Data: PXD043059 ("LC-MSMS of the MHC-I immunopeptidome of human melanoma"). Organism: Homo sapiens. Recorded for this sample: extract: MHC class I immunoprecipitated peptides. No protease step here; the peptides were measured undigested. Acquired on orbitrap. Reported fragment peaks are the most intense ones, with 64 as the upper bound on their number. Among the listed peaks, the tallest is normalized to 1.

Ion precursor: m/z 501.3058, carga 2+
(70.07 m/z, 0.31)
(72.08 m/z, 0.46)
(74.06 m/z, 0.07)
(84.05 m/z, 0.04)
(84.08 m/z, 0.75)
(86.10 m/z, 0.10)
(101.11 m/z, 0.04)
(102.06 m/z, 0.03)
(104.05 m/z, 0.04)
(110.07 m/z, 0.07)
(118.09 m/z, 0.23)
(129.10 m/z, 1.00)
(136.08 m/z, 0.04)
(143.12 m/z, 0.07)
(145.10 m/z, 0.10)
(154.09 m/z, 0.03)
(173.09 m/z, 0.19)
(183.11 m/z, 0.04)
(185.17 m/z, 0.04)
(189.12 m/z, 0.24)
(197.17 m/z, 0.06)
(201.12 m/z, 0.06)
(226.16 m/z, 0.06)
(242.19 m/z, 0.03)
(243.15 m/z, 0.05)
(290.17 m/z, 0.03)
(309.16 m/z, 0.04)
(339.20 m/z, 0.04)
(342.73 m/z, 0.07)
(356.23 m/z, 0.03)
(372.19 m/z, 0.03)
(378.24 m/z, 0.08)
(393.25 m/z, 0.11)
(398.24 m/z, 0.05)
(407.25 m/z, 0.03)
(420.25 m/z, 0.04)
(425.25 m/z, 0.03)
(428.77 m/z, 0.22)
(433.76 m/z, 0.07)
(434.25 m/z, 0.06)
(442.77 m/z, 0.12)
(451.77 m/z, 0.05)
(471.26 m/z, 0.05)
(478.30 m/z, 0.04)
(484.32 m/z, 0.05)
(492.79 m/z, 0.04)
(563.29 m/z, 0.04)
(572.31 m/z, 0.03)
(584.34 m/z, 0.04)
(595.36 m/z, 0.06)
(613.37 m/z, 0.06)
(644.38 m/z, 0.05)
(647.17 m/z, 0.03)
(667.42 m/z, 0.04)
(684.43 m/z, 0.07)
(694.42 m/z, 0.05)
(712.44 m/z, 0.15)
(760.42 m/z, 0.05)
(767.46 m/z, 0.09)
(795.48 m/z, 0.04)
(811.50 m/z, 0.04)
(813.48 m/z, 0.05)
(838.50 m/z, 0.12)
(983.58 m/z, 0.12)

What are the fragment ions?
118.09  y(1)
189.12  y(2)
290.17  y(3)
760.42  y(7)
242.19  b(2)
356.23  b(3)
484.32  b(4)
613.37  b(5)
712.44  b(6)
813.48  b(7)
407.25  b(7)^2
442.77  b(8)^2
339.20  b(3)-NH3
595.36  b(5)-H2O
795.48  b(7)-H2O
398.24  b(7)-H2O^2
433.76  b(8)-H2O^2
434.25  b(8)-NH3^2
101.11  a(1)
492.79  precursor-NH3^2
372.19  internal-NKE
471.26  internal-NKEV
72.08  Imm-V
74.06  Imm-T
84.05  Imm-E-H2O
84.08  Imm-K-NH3
86.10  Imm-L/I
102.06  Imm-E

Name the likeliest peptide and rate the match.
KLNKEVTAV
Assignment confidence: confident

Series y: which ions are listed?
y1, y2, y3 and y7.